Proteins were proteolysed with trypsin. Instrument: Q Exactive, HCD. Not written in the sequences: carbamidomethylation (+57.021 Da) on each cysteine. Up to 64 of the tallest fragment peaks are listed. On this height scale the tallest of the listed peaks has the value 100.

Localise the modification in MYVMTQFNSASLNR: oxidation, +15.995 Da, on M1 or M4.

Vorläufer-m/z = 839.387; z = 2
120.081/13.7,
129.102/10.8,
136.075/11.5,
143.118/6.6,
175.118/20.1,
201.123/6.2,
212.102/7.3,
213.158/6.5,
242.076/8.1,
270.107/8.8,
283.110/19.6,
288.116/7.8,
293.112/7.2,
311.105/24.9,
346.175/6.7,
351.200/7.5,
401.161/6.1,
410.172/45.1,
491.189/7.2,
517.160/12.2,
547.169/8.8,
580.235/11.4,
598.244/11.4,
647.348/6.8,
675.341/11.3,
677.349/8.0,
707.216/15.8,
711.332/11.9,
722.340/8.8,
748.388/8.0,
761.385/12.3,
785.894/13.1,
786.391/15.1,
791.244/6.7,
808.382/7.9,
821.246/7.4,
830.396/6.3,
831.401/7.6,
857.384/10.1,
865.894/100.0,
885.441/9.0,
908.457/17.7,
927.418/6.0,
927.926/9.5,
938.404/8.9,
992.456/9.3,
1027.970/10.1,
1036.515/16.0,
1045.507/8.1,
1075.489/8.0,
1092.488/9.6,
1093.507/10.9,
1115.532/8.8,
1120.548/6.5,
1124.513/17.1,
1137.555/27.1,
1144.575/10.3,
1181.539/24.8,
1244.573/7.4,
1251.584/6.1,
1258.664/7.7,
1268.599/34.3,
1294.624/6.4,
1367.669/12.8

Take b_2 at 311.105, b_3 at 410.172 and y_11 at 1268.599: this evidence fits M1 and not M4. Result: site M1, M[+15.9949]YVMTQFNSASLNR.

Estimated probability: 0.99
Ions assigned: Imm-F = 120.081, Imm-Y = 136.075, y_1 = 175.118, a_2 = 283.110, b_2 = 311.105, b_3-CH4SO = 346.175, b_3 = 410.172, y_6 = 647.348, y_7 = 761.385, y_8 = 908.457, y_9 = 1036.515, y_10 = 1137.555, y_11-NH3 = 1251.584, y_11 = 1268.599, y_12 = 1367.669